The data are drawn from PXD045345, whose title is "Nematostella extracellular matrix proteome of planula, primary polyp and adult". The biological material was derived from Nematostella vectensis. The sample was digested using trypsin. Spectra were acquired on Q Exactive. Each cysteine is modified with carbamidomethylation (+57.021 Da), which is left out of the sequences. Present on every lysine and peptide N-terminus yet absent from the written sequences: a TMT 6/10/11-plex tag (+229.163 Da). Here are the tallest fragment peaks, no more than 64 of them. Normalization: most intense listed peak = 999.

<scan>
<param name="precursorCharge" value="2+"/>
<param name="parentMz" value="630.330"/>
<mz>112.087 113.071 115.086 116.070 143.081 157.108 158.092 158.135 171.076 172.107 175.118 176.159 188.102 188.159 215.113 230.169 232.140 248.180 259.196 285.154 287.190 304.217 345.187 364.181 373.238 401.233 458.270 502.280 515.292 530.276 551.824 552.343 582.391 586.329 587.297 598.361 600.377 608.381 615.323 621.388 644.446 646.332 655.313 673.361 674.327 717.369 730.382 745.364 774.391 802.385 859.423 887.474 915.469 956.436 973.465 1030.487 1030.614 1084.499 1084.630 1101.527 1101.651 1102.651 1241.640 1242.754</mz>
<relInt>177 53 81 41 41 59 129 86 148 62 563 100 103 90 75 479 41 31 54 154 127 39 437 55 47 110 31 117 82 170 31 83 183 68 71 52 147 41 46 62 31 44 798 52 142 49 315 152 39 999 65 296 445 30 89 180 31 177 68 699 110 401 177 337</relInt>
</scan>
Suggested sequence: GNEGSAGIP[Oxidation]GR
Conf.: 0.90
Mods: oxidation on P9; Molecular formula: C48[13C]4H87N16[15N]O19; Monoisotopic mass: 1258.6469 Da; Explained intensity: 57%; Bond coverage: 10 of 10; Protein: Uncharacterized protein (NEMVEDRAFT_v1g182, A7RGC6); Position in protein: 195-205; Measured neutral mass: 1258.645 Da; Residues whose order the peaks leave open: none
Identified fragments:
175.12  y(1)
232.14  y(2)
345.19  y(3)
458.27  y(4)
515.29  y(5)
586.33  y(6)
673.36  y(7)
730.38  y(8)
859.42  y(9)
973.47  y(10)
287.19  b(1)
401.23  b(2)
530.28  b(3)
587.30  b(4)
674.33  b(5)
745.36  b(6)
802.39  b(7)
915.47  b(8)
157.11  y(1)-H2O
158.09  y(1)-NH3
215.11  y(2)-NH3
285.15  y(6)-NH3^2
956.44  y(10)-NH3
259.20  a(1)
373.24  a(2)
502.28  a(3)
646.33  a(5)
717.37  a(6)
774.39  a(7)
887.47  a(8)
143.08  internal P[Oxidation]G-CO
171.08  internal P[Oxidation]G
112.09  immonium R-NH3
230.17  whole tag